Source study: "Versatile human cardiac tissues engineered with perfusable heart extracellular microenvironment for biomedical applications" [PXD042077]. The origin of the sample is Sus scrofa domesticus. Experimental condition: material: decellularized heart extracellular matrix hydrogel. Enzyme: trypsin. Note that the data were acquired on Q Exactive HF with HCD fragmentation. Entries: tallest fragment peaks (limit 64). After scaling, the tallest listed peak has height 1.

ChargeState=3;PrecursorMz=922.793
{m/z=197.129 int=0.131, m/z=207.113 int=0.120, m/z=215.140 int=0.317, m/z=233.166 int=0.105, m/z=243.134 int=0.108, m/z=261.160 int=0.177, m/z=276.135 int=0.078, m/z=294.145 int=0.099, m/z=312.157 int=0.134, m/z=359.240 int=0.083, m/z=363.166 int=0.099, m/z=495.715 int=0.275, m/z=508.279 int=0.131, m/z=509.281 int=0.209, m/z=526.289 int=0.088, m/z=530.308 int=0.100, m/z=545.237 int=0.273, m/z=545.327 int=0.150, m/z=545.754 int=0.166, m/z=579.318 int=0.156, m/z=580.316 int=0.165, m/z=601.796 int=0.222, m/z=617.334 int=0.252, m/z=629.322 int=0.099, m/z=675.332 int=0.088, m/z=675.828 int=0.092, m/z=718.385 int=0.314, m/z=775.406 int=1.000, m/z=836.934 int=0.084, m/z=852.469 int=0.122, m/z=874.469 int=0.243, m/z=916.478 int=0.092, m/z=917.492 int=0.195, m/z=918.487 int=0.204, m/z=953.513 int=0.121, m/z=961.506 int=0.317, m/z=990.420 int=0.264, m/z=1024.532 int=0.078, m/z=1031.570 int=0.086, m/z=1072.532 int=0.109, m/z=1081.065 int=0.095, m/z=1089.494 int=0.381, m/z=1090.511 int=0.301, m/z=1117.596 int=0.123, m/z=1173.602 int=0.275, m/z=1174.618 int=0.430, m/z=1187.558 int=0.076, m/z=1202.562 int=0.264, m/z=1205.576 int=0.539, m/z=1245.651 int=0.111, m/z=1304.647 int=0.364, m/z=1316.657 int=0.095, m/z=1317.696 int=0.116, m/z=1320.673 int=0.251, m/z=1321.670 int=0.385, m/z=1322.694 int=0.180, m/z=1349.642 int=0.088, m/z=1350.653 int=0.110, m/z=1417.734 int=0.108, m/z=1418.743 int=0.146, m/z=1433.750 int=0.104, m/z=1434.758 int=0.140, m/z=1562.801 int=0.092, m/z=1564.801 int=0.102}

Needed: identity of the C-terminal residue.
Arginine [R].

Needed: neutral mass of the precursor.
2765.357 Da, from (m/z − 1.00728) × 3.

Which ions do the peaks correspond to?
530.308 -> y_4, 617.334 -> y_5 +S, 718.385 -> y_6 +T, 775.406 -> y_7 +G, 874.469 -> y_8 +V, 961.506 -> y_9 +S, 1205.576 -> y_11 +DE, 1304.647 -> y_12 +V, 1417.734 -> y_13 +L, 1564.801 -> y_14 +F, 990.420 -> b_9, 495.715 -> b_9++, 1089.494 -> b_10 +V, 1202.562 -> b_11 +I, 601.796 -> b_11++, 1349.642 -> b_12 +F, 675.332 -> b_12++, 1072.532 -> y_10-H2O, 1187.558 -> y_11-H2O, 233.166 -> int IF-CO, 261.160 -> int IF, 675.828 -> b_12++ iso1, 1350.653 -> b_12 iso1, 1418.743 -> y_13 iso1

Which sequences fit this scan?
AC(+57.02)EKDSLADVIFLVDESVGTSQNLR (firm)

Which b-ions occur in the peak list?
b9, b10, b11 and b12.

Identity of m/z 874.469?
m/z 874.469 is due to y_8, that is, the last 8 residues (VGTSQNLR), charge 1+.

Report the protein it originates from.
Collagen alpha-5(VI) chain (COL6A5, A0A8D1H7U8), residues 223 to 247 (shared; other genes: 12).

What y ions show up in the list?
y4, y5, y6, y7, y8, y9, y11, y12, y13 and y14.